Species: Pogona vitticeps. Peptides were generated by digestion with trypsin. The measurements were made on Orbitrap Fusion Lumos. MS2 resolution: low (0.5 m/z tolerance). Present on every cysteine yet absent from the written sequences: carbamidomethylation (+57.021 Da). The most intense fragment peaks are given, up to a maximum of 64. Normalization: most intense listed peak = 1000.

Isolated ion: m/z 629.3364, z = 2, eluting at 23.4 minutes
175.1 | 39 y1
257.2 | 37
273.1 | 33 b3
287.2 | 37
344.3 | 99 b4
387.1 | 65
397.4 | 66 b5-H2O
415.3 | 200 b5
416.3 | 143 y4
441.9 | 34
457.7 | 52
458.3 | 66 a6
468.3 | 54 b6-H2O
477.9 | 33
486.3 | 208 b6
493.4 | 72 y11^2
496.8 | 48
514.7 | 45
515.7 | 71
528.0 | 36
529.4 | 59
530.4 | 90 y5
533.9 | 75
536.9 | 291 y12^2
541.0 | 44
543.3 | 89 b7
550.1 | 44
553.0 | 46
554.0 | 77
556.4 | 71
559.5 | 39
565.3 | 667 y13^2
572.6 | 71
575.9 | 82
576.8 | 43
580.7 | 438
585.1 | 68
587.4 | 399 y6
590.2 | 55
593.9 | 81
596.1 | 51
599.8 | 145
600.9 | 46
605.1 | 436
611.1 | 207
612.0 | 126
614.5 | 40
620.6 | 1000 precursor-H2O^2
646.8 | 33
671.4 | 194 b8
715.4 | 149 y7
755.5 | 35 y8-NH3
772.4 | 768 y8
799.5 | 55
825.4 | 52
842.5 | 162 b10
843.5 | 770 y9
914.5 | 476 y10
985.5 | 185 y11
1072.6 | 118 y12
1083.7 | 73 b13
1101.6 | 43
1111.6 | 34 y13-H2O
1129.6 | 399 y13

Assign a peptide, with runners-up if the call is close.
KGSAAAGKGNPGSR (very strong)